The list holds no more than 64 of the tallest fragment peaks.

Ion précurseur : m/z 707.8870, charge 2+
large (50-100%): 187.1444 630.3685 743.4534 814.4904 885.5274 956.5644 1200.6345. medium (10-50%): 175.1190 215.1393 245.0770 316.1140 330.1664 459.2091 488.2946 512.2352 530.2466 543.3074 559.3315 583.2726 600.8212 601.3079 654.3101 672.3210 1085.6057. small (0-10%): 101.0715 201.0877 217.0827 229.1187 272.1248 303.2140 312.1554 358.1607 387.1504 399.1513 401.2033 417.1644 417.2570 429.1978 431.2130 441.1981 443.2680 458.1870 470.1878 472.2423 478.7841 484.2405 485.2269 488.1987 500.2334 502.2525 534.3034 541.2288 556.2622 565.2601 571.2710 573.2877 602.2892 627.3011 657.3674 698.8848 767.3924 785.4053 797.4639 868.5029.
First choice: TLDEAAALAAANKR (confident, 99%)
Modified residues: none; Elemental formula: C59H103N19O21; Calculated monoisotopic mass: 1413.7576 Da; Mass error: +1.3 ppm; Bond coverage: 13 of 13; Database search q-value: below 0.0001; From protein: Glycine--tRNA ligase beta subunit (glyS, Q7MB99); Organism: Photorhabdus laumondii; Observed mass: 1413.759 Da
Identified fragments: 175.1190 (y1), 187.1444 (a2), 201.0877 (EA internal), 215.1393 (b2), 217.0827 (DE-28 internal), 229.1187 (LD internal), 245.0770 (DE internal), 272.1248 (EAA internal), 303.2140 (y2), 312.1554 (b3-18), 316.1140 (DEA internal), 330.1664 (b3), 358.1607 (LDE internal), 387.1504 (DEAA internal), 417.2570 (y3), 429.1978 (LDEA internal), 431.2130 (a4), 441.1981 (b4-18), 443.2680 (y9^2), 459.2091 (b4), 478.7841 (y10^2), 488.2946 (y4), 502.2525 (a5), 512.2352 (b5-18), 530.2466 (b5), 534.3034 (y11-18^2), 543.3074 (y11^2), 559.3315 (y5), 583.2726 (b6-18), 600.8212 (y12^2), 630.3685 (y6), 654.3101 (b7-18), 657.3674 (y13^2), 672.3210 (b7), 698.8848 (precursor-18^2), 743.4534 (y7), 767.3924 (b8-18), 785.4053 (b8), 797.4639 (y8-17), 814.4904 (y8), 868.5029 (y9-17), 885.5274 (y9), 956.5644 (y10), 1085.6057 (y11), 1200.6345 (y12)

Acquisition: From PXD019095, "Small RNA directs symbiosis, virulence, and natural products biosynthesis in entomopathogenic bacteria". In terms of species, the sample is from Photorhabdus laumondii. Enzymatic digestion was performed using trypsin. The experiment used Q Exactive as its mass spectrometer.